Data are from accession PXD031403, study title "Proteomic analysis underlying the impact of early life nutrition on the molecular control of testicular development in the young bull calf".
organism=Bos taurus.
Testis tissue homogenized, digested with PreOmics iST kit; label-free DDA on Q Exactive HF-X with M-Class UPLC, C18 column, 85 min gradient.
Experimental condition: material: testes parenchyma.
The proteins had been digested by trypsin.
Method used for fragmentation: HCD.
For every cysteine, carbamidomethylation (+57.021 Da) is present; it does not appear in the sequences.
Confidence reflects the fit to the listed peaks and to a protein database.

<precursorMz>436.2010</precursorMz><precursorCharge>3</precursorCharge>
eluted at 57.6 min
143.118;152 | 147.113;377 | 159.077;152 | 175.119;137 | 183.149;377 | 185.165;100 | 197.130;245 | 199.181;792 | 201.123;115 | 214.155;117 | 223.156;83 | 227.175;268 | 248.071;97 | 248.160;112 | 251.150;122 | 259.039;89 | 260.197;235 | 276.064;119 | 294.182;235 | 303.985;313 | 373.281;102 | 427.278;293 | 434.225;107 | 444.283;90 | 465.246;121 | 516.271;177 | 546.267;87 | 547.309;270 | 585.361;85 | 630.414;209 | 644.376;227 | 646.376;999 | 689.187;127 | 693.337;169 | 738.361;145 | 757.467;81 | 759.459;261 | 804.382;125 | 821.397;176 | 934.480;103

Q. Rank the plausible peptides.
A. {"DCPLQFHDFK": "99%"}

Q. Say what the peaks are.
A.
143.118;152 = ? | 147.113;377 = y1 | 159.077;152 = ? | 175.119;137 = ? | 183.149;377 = ? | 185.165;100 = ? | 197.130;245 = ? | 199.181;792 = ? | 201.123;115 = ? | 214.155;117 = ? | 223.156;83 = ? | 227.175;268 = ? | 248.071;97 = a2 | 248.160;112 = ? | 251.150;122 = ? | 259.039;89 = ? | 260.197;235 = ? | 276.064;119 = b2 | 294.182;235 = y2 | 303.985;313 = ? | 373.281;102 = ? | 427.278;293 = ? | 434.225;107 = ? | 444.283;90 = ? | 465.246;121 = ? | 516.271;177 = y8^2 | 546.267;87 = y4 | 547.309;270 = ? | 585.361;85 = ? | 630.414;209 = ? | 644.376;227 = ? | 646.376;999 = ? | 689.187;127 = ? | 693.337;169 = y5 | 738.361;145 = PLQFHD internal | 757.467;81 = ? | 759.459;261 = ? | 804.382;125 = ? | 821.397;176 = y6 | 934.480;103 = y7
Apparently also in the isolation window: LLVLDATK [z=2] - b2 = 227.175 | y2 = 248.160 | y4 = 434.225 | y5 = 547.309 | y6 = 646.376 | y7 = 759.459